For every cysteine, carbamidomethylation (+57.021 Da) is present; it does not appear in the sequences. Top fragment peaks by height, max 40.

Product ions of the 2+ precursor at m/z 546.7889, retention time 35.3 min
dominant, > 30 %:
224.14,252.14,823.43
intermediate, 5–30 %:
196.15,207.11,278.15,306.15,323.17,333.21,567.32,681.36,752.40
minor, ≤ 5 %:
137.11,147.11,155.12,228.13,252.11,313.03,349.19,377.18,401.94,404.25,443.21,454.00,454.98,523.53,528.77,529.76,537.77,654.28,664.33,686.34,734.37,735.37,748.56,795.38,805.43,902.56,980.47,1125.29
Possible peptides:
- [Acetyl]-INAANYASVK: 99%
Modifications: acetylation on the N-terminus | Precursor error: +1.9 ppm | Source protein: Putative protein-lysine deacylase ABHD14B (ABHD14B, Q96IU4) | Species: Homo sapiens | Precursor neutral mass: 1091.563 Da | Residues whose order the peaks leave open: I1-N2, S8-V9
Ions assigned:
147.11: y_1
252.14: b_2-H2O
323.17: b_3-H2O
333.21: y_3
404.25: y_4
567.32: y_5
664.33: y_6-NH3
681.36: y_6
735.37: y_7-NH3
752.40: y_7
823.43: y_8

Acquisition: Taxon: Homo sapiens. Proteins were cut into peptides with trypsin. MS2 fragmentation method: HCD.